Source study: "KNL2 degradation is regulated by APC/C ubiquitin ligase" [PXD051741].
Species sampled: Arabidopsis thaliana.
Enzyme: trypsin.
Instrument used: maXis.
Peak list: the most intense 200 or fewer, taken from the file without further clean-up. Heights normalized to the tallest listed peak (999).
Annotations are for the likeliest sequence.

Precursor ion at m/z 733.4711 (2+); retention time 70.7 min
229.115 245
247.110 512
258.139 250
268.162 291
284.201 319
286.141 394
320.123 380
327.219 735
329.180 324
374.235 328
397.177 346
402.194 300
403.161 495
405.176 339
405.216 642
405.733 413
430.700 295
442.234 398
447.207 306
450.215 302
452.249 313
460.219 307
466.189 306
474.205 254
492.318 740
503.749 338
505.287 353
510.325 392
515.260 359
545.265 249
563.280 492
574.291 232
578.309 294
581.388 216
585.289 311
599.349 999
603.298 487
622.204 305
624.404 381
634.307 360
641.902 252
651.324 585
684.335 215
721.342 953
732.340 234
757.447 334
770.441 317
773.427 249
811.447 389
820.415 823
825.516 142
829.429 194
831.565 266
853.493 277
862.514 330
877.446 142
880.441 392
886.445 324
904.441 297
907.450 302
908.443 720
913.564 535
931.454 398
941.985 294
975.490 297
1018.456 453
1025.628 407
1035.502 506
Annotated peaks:
599.349,y(5)
1025.628,y(9)
374.235,y(3)
825.516,y(7)
Interpretation: LLTILSLLPQVQK - high, 90%
PTMs: none; Chemical formula: C69H124N16O18; Mass error: -0.2 ppm; Neutral mass: 1464.928 Da; Residues whose order the peaks leave open: L1-I4, L5-S6, P9-Q10, V11-K13